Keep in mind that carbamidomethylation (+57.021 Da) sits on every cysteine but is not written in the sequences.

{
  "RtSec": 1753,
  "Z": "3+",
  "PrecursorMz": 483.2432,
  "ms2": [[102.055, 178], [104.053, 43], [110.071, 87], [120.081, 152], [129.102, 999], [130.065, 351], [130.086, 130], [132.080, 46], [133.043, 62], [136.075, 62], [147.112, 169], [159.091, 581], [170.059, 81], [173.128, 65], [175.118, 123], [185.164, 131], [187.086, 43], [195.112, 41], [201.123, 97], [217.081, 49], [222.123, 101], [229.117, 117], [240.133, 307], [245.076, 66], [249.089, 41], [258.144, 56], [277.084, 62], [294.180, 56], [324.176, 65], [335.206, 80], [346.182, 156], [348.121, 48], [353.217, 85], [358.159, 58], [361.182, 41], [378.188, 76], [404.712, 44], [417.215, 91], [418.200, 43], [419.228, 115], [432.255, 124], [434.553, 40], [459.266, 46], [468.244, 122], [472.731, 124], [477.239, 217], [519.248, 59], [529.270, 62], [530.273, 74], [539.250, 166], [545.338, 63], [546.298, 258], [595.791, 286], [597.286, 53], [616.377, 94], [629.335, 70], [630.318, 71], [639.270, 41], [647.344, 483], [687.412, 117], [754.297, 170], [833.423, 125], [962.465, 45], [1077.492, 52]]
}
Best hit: EKLDEWTNREK
Reliability: 99%
Calculated mass: 1446.7103 Da
Precursor neutral mass: 1446.708 Da
Residues whose order the peaks leave open: E1-K2, R9-E10
What each peak is:
y1: 147.112
y3: 432.255
y4: 546.298
y5: 647.344
y5++: 324.176
y6: 833.423
y6++: 417.215
y7: 962.465
y8: 1077.492
y8++: 539.250
y9++: 595.791
b2: 258.144
y1-H2O: 129.102
y1-NH3: 130.086
y4-NH3: 529.270
y5-H2O: 629.335
y5-NH3: 630.318
y7-H2O++: 472.731
b2-H2O: 240.133
b3-H2O: 353.217
b4-H2O: 468.244
b5-H2O: 597.286
a1: 102.055
parent-H2O+++: 477.239
int. LD-CO: 201.123
int. DE-CO: 217.081
int. LD: 229.117
int. DE: 245.076
int. LDE: 358.159
Imm-W: 159.091

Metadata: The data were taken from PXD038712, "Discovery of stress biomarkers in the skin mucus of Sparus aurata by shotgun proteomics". Sample species: Sparus aurata. The peptides result from digestion with trypsin. MS/MS acquired on Q Exactive.